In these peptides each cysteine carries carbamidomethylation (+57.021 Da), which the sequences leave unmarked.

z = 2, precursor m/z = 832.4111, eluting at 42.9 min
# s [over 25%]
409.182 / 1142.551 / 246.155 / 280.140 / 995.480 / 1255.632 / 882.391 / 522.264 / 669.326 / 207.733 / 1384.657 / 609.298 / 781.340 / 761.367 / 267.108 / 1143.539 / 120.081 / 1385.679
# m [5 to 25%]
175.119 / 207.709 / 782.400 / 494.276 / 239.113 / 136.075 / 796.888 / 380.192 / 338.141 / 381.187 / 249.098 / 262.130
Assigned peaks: 175.119 is y1 | 246.155 is y2 | 609.298 is y5 | 781.340 is y7 | 882.391 is y8 | 995.480 is y9 | 1142.551 is y10 | 1255.632 is y11 | 1384.657 is y12 | 761.367 is y13²⁺ | 796.888 is y14²⁺ | 280.140 is b3 | 409.182 is b4 | 522.264 is b5 | 669.326 is b6 | 262.130 is b3-H2O | 381.187 is a4 | 239.113 is HE-CO internal | 249.098 is HE-H2O internal | 267.108 is HE internal | 380.192 is HEL internal | 120.081 is immonium F
Call: AAHELFLTGDTFDAR (99%)
PTMs: none | Precursor mass error: +4.5 ppm | Intensity explained: 86% | Cleavages seen: 11 of 14 | From protein: Enoyl-CoA hydratase (RAM_34200, A0A9R0UC17) | Position in protein: 153-167 | Protein's organism: Amycolatopsis mediterranei | Measured neutral mass: 1662.808 Da

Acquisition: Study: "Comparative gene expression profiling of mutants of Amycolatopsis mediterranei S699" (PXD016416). The sample was sourced from Amycolatopsis mediterranei S699. Cells lysed in SDS/DTT buffer with heat-freeze cycles and bead beating, acetone/TCA precipitation, trypsin digestion (in-solution or in-gel), nanoLC C18 reversed-phase with data-dependent MS/MS on an Orbitrap. Sample details: material: cells. For digestion, trypsin was used. The data come from Q Exactive.